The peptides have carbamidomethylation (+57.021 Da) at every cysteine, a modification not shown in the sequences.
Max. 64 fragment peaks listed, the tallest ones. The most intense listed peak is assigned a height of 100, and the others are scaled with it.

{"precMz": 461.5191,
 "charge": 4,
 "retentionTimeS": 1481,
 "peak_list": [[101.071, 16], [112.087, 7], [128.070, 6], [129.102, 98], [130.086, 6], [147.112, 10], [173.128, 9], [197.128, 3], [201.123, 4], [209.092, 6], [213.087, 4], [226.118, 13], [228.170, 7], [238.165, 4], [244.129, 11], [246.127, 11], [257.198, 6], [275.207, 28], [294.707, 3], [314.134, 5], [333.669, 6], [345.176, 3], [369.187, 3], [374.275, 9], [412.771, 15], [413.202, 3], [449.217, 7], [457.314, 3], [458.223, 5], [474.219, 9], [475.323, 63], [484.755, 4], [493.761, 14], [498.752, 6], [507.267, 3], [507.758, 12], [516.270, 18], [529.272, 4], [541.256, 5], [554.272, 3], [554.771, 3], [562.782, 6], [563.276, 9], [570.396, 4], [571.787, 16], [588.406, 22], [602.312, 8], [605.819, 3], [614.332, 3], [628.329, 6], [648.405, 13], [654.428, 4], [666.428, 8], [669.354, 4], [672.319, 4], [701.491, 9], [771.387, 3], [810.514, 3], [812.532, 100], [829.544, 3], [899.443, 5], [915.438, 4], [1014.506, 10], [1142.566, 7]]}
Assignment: DKTEKPDTVQLLTVKK [near certain, 99%]
Modifications: none; Calculated mass: 1842.0462 Da; Matched intensity: 64%; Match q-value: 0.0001; From protein: A-kinase anchor protein 12 (AKAP12, Q02952); Protein positions: 188-203; Protein's organism: Homo sapiens; Neutral mass: 1842.047 Da; Order not fixed by the main ion series: D1-K2, P6-T8
Ions assigned: 101.071: imm(Q), 129.102: y(1)-H2O, 130.086: y(1)-NH3, 147.112: y(1), 173.128: internal TV-CO, 201.123: internal TV, 213.087: internal PD, 226.118: b(2)-H2O, 228.170: internal VK, 238.165: y(4)(2+), 244.129: b(2), 257.198: y(2)-H2O, 275.207: y(2), 294.707: y(5)(2+), 314.134: internal PDT, 345.176: b(3), 374.275: y(3), 413.202: internal PDTV, 449.217: b(8)-H2O(2+), 457.314: y(4)-H2O, 458.223: b(8)(2+), 474.219: b(4), 475.323: y(4), 498.752: b(9)-H2O(2+), 507.758: b(9)(2+), 541.256: internal PDTVQ, 562.782: b(10)-H2O(2+), 563.276: b(10)-NH3(2+), 570.396: y(5)-H2O, 571.787: b(10)(2+), 588.406: y(5), 602.312: b(5), 628.329: b(11)(2+), 701.491: y(6), 829.544: y(7), 915.438: b(8), 1014.506: b(9), 1142.566: b(10)

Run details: Species of origin: Homo sapiens. Tissue homogenized, TCA precipitated, reduced/alkylated, Lys-C/trypsin in-solution digest, C18 SepPak desalting, high-pH reversed-phase prefractionation into 12 fractions; nano-LC C18 1 h gradient, Q Exactive HF, positive ESI, data-dependent Top12 HCD. Recorded for this sample: material: right atrium biopsy; clinical group: mitral valve regurgitation; fraction: 2. Proteolysis was carried out with trypsin. Ion dissociation was performed by HCD.